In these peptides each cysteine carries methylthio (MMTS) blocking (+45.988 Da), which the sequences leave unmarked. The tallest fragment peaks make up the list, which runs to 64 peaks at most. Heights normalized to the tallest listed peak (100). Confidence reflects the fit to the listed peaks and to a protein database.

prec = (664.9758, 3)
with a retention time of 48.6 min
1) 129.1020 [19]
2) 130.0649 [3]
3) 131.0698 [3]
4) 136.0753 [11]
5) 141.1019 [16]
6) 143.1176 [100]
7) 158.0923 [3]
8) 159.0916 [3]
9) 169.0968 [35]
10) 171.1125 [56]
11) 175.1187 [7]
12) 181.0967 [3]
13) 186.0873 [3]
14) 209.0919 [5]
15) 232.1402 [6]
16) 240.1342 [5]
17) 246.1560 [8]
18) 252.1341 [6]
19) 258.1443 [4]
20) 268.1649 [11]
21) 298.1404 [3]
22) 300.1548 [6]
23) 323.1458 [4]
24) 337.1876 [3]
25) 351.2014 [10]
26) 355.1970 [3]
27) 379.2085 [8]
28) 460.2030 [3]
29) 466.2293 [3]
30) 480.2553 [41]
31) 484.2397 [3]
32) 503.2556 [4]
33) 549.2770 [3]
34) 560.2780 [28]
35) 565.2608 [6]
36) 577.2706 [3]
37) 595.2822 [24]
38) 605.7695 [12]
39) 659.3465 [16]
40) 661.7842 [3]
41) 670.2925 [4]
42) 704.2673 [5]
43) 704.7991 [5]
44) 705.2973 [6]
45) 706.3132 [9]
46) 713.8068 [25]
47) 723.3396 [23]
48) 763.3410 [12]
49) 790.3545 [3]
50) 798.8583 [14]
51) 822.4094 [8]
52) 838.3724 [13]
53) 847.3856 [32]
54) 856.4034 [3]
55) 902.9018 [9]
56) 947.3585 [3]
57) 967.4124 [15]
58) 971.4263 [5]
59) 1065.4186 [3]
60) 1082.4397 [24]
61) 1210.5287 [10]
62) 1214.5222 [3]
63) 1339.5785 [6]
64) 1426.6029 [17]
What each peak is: 141.1019 internal PA-CO | 143.1176 a2 | 158.0923 y1-NH3 | 169.0968 internal PA | 171.1125 b2 | 175.1187 y1 | 232.1402 y2 | 240.1342 internal EK-H2O | 258.1443 internal EK | 268.1649 internal PAV | 298.1404 internal EPA | 300.1548 b3 | 355.1970 internal PAVS | 379.2085 y3 | 460.2030 internal SEKD | 480.2553 y4 | 484.2397 internal PAVSE | 565.2608 y15 3+ | 577.2706 y5-H2O | 595.2822 y5 | 605.7695 y10 2+ | 670.2925 y11 2+ | 704.7991 y12-H2O 2+ | 705.2973 y12-NH3 2+ | 706.3132 y6-NH3 | 713.8068 y12 2+ | 723.3396 y6 | 763.3410 y13 2+ | 798.8583 y14 2+ | 838.3724 y7 | 847.3856 y15 2+ | 902.9018 y16-H2O 2+ | 967.4124 y8 | 1065.4186 y9-NH3 | 1082.4397 y9 | 1210.5287 y10 | 1339.5785 y11 | 1426.6029 y12
Possible peptides:
1. AVEPAVSEKDEDQN[Deamidated]TFGR 99%
Chemical formula: C83H129N23O34; Theoretical neutral mass: 1991.9072 Da; Precursor mass error: -0.8 ppm; Bonds covered: 16 of 17

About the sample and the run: This sample is of Marchantia polymorpha origin. Proteins were cut into peptides with trypsin. MS instrument: Orbitrap Exploris 480 | fragmentation: HCD.